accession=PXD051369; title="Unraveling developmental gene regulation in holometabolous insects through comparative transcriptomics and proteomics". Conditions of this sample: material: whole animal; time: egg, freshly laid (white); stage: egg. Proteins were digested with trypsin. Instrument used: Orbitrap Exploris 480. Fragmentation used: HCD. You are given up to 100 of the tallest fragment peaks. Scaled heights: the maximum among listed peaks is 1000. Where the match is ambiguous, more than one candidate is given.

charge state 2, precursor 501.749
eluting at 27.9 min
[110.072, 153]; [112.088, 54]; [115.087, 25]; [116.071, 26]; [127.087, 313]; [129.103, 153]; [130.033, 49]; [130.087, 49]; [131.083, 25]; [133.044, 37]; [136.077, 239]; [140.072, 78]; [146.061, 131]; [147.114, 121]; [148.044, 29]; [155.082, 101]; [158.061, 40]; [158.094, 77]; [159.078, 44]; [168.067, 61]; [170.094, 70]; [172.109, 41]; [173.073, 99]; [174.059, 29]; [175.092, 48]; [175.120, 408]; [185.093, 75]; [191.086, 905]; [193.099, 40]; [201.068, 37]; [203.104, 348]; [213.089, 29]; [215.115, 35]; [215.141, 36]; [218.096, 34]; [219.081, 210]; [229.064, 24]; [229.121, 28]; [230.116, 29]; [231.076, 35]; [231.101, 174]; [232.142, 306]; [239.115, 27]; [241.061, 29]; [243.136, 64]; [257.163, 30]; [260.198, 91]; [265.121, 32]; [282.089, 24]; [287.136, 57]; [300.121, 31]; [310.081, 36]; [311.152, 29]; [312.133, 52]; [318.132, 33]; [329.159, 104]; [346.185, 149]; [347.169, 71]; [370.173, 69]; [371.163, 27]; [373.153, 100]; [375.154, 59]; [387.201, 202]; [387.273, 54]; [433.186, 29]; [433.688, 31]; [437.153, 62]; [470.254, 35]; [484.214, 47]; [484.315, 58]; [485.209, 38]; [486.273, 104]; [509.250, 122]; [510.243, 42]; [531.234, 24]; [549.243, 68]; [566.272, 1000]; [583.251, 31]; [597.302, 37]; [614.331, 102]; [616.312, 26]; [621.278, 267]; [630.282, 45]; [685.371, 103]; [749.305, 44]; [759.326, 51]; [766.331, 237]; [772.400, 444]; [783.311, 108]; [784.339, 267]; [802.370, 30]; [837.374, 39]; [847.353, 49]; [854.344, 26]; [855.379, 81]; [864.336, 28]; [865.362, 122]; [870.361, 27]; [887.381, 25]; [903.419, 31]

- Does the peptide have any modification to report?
  Modifications to report: none.

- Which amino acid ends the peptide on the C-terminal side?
  R (arginine).

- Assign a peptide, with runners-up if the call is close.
  TESAQVPDR
How sure: very strong

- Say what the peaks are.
  772.400 -> y7, 175.120 -> y1, 203.104 -> a2, 387.201 -> y3, 231.101 -> b2, 486.273 -> y4, 685.371 -> y6, 614.331 -> y5, 158.094 -> y1-17, 370.173 -> y3-17, 287.136 -> internal SAQ, 112.088 -> R-17 immonium, 597.302 -> y5-17, 318.132 -> b3, 300.121 -> b3-18, 213.089 -> b2-18, 371.163 -> b4-18

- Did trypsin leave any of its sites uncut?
  No missed cleavages.

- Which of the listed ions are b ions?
  b2 and b3.